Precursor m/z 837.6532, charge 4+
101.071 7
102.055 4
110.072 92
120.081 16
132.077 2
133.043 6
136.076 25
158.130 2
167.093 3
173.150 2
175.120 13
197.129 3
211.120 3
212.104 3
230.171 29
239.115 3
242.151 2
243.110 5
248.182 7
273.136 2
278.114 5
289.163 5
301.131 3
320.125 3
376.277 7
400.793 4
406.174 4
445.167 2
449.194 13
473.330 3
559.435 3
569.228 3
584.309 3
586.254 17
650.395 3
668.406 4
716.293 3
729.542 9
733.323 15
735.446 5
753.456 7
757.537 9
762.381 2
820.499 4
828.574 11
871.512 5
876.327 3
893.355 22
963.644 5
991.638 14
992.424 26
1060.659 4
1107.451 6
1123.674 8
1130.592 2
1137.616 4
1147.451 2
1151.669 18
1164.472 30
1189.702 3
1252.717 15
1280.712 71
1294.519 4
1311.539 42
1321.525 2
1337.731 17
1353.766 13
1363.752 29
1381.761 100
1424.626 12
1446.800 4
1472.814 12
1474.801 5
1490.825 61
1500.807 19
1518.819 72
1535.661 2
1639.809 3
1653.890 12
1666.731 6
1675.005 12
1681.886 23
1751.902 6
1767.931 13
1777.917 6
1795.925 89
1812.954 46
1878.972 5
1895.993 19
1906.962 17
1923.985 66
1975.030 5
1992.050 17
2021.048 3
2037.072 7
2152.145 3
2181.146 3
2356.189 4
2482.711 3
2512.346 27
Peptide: (tmt)-K(tmt)GLAYC(cam)ETHYNQLFGDVC(cam)FHC(cam)NR
Reliability: 99%
Other contenders: none
Modified residues: a TMT 6/10/11-plex tag on the N-terminus, a TMT 6/10/11-plex tag on K1, carbamidomethylation on C6, carbamidomethylation on C18 and carbamidomethylation on C21; Precursor mass error: -0.1 ppm; Backbone bonds with an ion: 20 of 22; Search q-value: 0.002; Protein match: LIM and senescent cell antigen-like-containing domain protein 1 (LIMS1, P48059); Residues the ladder does not order: K1-L3
Matched peaks: b8 1381.761; imm. H 110.072; b11 1795.925; b9 1518.819; b7 1280.712; b12 1923.985; a9 1490.825; y10 1311.539; y9 1164.472; tag ion 230.171; b8-H2O 1363.752; y7 992.424; imm. Y 136.076; b10 1681.886; y6 893.355; a12 1895.993; b9-H2O 1500.807; b6 1151.669; b12-NH3 1906.962; y4 586.254; imm. F 120.081; y5 733.323; a7 1252.717; b5 991.638; a11 1767.931; a8 1353.766; y1 175.120; y3 449.194; y11 1424.626; a10 1653.890; b4 828.574; b3 757.537; a3 729.542; a6 1123.674; b13 2037.072; imm. Q 101.071; imm. C(cam) 133.043; y8 1107.451; y13 1666.731; b11-H2O 1777.917; NQ internal 243.110; y2 289.163; a5 963.644; YN internal 278.114; YNQ internal 406.174; y10-NH3 1294.519; imm. E 102.055; b16 2356.189; y6-NH3 876.327; a1 559.435; TH internal 239.115; HY internal 301.131; y5-NH3 716.293; FGD internal 320.125; TH-CO internal 211.120; y4-NH3 569.228; y12-NH3 1535.661; QL internal 242.151; y9-NH3 1147.451; HY-CO internal 273.136; C(cam)FH internal 445.167

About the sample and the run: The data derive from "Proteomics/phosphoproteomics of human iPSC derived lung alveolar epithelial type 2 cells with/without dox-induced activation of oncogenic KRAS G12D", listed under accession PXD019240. Organism(s): Homo sapiens. The sample: strain: iPSC line with NKX2-1 GFP and SFTPC tdTomato reporters; material: iPSC-derived alveolar epithelial type 2 cells; genotype: doxycycline-inducible KRAS G12D in AAVS1; extract: whole proteome; tmt mix: doxycycline vs vehicle. Enzyme: trypsin. The spectra were recorded on Q Exactive HF-X. Fragment peaks have been charge-reduced to 1+ wherever their charge could be determined.